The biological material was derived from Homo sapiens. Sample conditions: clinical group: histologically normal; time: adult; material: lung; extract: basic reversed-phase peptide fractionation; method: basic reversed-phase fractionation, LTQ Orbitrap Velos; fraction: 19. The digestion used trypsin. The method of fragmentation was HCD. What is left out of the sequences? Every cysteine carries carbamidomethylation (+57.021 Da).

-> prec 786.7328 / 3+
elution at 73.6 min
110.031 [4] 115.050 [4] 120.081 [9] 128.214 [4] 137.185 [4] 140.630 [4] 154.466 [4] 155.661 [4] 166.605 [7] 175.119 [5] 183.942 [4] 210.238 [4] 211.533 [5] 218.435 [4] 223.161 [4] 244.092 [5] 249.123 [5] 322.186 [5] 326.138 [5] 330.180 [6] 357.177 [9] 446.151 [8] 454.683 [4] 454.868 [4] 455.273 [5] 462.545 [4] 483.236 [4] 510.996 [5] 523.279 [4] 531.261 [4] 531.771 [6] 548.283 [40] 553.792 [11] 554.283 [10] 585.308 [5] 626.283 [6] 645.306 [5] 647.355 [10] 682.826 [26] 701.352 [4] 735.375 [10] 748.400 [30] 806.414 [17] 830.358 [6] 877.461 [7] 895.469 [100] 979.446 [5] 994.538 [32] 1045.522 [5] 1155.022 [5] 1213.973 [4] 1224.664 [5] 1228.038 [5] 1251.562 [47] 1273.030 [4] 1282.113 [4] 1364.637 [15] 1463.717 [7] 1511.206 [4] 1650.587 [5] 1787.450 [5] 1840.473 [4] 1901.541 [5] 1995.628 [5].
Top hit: (carb)-AELQHIATDDNLVFTVPEFR - secure
Elemental formula: C105H160N28O34; Calculated monoisotopic mass: 2357.1652 Da; Share of listed intensity explained: 66%; Backbone bonds with an ion: 13 of 19; Source protein: Collagen alpha-3(VI) chain (COL6A3, P12111); Organism: Homo sapiens; Stretches of unproven order: Q4-I6, T8-N11, P17-E18
Identified fragments:
110.031 [4][?] 115.050 [4][b(1)] 120.081 [9][F immonium] 128.214 [4][?] 137.185 [4][?] 140.630 [4][?] 154.466 [4][?] 155.661 [4][?] 166.605 [7][?] 175.119 [5][y(1)] 183.942 [4][?] 210.238 [4][?] 211.533 [5][?] 218.435 [4][?] 223.161 [4][?] 244.092 [5][b(2)] 249.123 [5][internal-FT] 322.186 [5][y(2)] 326.138 [5][?] 330.180 [6][?] 357.177 [9][b(3)] 446.151 [8][internal-TDDN] 454.683 [4][?] 454.868 [4][?] 455.273 [5][?] 462.545 [4][?] 483.236 [4][?] 510.996 [5][?] 523.279 [4][?] 531.261 [4][y(4)-NH3] 531.771 [6][?] 548.283 [40][y(4)] 553.792 [11][?] 554.283 [10][?] 585.308 [5][?] 626.283 [6][b(11)^2] 645.306 [5][?] 647.355 [10][y(5)] 682.826 [26][b(12)^2] 701.352 [4][?] 735.375 [10][b(6)] 748.400 [30][y(6)] 806.414 [17][b(7)] 830.358 [6][?] 877.461 [7][y(7)-H2O] 895.469 [100][y(7)] 979.446 [5][?] 994.538 [32][y(8)] 1045.522 [5][?] 1155.022 [5][?] 1213.973 [4][?] 1224.664 [5][?] 1228.038 [5][?] 1251.562 [47][b(11)] 1273.030 [4][?] 1282.113 [4][?] 1364.637 [15][b(12)] 1463.717 [7][b(13)] 1511.206 [4][?] 1650.587 [5][?] 1787.450 [5][?] 1840.473 [4][?] 1901.541 [5][?] 1995.628 [5][?].